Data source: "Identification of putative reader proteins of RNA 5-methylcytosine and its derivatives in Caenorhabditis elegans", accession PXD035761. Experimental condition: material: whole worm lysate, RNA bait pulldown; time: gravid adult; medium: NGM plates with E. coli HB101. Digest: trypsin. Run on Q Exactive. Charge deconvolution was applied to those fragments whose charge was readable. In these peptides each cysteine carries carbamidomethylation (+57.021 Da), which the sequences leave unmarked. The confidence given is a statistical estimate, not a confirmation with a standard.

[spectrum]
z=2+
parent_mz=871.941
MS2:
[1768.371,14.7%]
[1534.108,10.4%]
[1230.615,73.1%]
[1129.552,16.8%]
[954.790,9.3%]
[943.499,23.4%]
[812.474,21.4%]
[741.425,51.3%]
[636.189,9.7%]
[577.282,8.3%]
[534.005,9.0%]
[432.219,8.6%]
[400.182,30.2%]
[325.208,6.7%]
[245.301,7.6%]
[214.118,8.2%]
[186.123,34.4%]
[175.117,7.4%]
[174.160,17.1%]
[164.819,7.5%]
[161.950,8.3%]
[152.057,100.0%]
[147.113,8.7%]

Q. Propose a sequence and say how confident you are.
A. NVADITADMAPVIQER
Confidence: 99%

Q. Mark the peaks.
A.
y1	175.12
a2	186.12
b2	214.12
b4	400.18
y3	432.22
y6	741.43
y8	943.50
y10	1129.55
y11	1230.62

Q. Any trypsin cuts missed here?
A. Zero missed sites.

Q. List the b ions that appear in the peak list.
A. b2 and b4.

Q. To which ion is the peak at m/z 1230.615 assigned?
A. That's y11 at m/z 1230.615, in other words the last 11 residues (TADMAPVIQER), charge 1+.

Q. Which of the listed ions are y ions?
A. y1, y3, y6, y8, y10 and y11.